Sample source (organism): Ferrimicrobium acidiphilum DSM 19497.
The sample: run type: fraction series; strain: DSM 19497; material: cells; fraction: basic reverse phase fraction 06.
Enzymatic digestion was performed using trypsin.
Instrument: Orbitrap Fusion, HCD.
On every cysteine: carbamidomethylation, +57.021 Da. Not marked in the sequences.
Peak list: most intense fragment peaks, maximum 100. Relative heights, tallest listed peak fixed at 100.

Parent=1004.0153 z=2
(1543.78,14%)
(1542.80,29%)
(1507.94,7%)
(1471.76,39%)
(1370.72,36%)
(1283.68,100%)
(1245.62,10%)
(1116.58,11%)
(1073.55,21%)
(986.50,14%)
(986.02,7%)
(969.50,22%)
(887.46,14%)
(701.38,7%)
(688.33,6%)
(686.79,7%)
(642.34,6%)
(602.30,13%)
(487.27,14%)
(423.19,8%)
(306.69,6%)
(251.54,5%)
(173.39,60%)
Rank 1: LSTYATSPIWSVVDGPWK [0.90]
Modified residues: none; Formula: C95H139N21O27; Calculated mass: 2006.0149 Da; Intensity explained: 62%; Bond coverage: 8 of 17; Observed mass: 2006.016 Da; Cleavage: one end was not made by the enzyme; Order taken from the database: L1-Y4, P8-I9, S11-V13, G15-K18
Peak labels: 487.27 = y4, 602.30 = y5, 887.46 = y8, 1073.55 = y9, 1283.68 = y11, 642.34 = y11^2+, 1370.72 = y12, 1471.76 = y13, 1542.80 = y14, 423.19 = int STYA